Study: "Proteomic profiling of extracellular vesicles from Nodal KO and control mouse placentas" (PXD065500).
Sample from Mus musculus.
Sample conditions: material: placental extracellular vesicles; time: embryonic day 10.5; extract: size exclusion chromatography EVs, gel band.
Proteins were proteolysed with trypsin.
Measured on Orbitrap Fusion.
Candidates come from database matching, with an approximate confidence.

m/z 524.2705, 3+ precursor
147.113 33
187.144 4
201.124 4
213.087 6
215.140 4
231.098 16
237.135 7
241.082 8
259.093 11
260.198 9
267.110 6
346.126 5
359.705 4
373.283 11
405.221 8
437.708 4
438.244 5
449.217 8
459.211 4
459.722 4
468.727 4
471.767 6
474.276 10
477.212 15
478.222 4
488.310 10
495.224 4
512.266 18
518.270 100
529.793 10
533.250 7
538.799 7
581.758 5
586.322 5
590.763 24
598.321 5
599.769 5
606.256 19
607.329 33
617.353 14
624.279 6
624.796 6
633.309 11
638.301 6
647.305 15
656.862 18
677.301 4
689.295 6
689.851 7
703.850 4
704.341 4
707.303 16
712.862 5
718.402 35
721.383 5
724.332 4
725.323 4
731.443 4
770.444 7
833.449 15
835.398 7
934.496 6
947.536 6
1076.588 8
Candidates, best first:
1) EEVHETKTEDLLK - 99%
Mods: none
Chemical formula: C67H111N17O26
Monoisotopic mass: 1569.7886 Da
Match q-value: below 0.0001
Protein match: Prolactin-3D1 (Prl3d1, P18121)
Residues: 93-105
Order not fixed by the main ion series: T6-K7
Fragment annotation: 147.113 = y1, 187.144 = y3++, 231.098 = a2, 237.135 = int(VH), 241.082 = b2-H2O, 259.093 = b2, 260.198 = y2, 267.110 = int(HE), 346.126 = int(TED), 359.705 = y6++, 373.283 = y3, 405.221 = y10+++, 438.244 = y11+++, 459.211 = int(TEDL), 468.727 = b8-H2O++, 474.276 = y8++, 477.212 = b4-H2O, 478.222 = b4-H2O M+1, 488.310 = y4, 495.224 = b4, 518.270 = p-H2O+++, 529.793 = y9-H2O++, 533.250 = b9-H2O++, 538.799 = y9++, 590.763 = b10-H2O++, 598.321 = y10-H2O++, 599.769 = b10++, 606.256 = b5-H2O, 607.329 = y10++, 617.353 = y5, 647.305 = b11-H2O++, 656.862 = y11++, 703.850 = b12-H2O++, 704.341 = b12-NH3++, 707.303 = b6-H2O, 718.402 = y6, 721.383 = y12++, 835.398 = b7-H2O, 1076.588 = y9